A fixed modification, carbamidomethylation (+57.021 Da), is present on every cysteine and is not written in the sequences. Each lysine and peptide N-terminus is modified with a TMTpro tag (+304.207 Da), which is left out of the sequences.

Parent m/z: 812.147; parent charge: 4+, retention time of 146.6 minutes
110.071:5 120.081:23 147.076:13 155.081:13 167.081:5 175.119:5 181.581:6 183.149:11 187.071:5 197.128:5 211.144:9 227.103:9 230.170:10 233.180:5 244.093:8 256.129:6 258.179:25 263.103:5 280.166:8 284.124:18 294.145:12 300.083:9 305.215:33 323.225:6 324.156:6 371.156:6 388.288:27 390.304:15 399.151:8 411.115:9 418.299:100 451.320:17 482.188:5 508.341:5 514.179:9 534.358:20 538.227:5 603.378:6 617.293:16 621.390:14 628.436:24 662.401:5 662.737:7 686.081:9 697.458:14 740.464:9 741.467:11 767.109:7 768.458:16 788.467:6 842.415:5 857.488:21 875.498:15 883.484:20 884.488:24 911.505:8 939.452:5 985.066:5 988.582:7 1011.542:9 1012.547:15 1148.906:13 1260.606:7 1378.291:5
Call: LPLCSLPGEPGNGPDQQLQRS[+79.9663]PPEFQ (0.90)
Backbone bonds with an ion: 8 of 25 | Organism: Homo sapiens | Stretches of unproven order: P2-L3, P7-S21, P22-E24
Interpreted peaks:
m/z 120.081: imm F
m/z 147.076: y1
m/z 284.124: int(PGE)
m/z 294.145: y2
m/z 305.215: whole tag
m/z 324.156: int(PPE)
m/z 390.304: a1
m/z 418.299: b1
m/z 538.227: int(PGNGPD)
m/z 617.293: y5
m/z 628.436: b3
m/z 788.467: b4
m/z 842.415: y7-98
m/z 857.488: b5-18
m/z 875.498: b5
m/z 988.582: b6

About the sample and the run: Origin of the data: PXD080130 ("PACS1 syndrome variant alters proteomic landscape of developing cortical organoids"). The sample comes from Homo sapiens. Sample details: material: cortical organoids. Digest: trypsin. Recorded with HCD fragmentation (instrument: Orbitrap Fusion Lumos).